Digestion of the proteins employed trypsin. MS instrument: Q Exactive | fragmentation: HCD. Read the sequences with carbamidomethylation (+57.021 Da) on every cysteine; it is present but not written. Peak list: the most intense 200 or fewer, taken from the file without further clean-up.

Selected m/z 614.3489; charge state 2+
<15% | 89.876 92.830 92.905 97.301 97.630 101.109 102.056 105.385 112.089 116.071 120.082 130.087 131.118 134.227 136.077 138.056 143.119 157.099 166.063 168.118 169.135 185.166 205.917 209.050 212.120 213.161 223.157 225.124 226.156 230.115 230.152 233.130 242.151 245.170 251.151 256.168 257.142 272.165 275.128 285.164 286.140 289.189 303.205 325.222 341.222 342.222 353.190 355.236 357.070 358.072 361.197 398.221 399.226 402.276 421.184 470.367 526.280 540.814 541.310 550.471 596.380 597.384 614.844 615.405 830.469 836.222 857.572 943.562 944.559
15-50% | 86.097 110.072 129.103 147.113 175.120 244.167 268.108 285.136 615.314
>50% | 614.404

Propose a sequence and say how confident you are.
FHLQQTTKPK - 0.99

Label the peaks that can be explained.
86.097 imm L/I, 101.109 imm K, 110.072 imm H, 120.082 imm F, 129.103 y1-H2O, 130.087 y1-NH3, 147.113 y1, 226.156 y2-H2O, 244.167 y2, 245.170 y2 isotope, 257.142 a2, 285.136 b2, 286.140 b2 isotope, 355.236 y3-NH3, 398.221 b3, 399.226 b3 isotope, 526.280 b4, 540.814 y9^2+, 541.310 y9^2+ isotope, 830.469 y7, 943.562 y8, 944.559 y8 isotope